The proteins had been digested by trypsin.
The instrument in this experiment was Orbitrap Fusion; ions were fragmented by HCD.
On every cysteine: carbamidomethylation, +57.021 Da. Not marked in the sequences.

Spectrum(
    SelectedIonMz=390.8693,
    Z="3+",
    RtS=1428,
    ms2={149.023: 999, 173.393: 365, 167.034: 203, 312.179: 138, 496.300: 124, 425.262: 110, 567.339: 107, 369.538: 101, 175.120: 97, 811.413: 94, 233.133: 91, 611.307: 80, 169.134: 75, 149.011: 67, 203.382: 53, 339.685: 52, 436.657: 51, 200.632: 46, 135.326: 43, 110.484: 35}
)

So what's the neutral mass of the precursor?
Result 1169.586 Da; calc: (m/z − 1.00728) × 3.

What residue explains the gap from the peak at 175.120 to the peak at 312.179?
The peaks are 137.059 apart, matching histidine (H) with residue mass 137.059.

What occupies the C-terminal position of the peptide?
Arginine [R].

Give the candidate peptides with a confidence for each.
M[+15.9949]LVDEAALHR
Est. probability: 0.99
Alternatives: none in contention

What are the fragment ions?
175.120 = y1 | 233.133 = a2 | 312.179 = y2 | 339.685 = y6-H2O²⁺ | 369.538 = parent-CH4SO³⁺ | 425.262 = y3 | 496.300 = y4 | 567.339 = y5 | 611.307 = b6-CH4SO | 811.413 = y7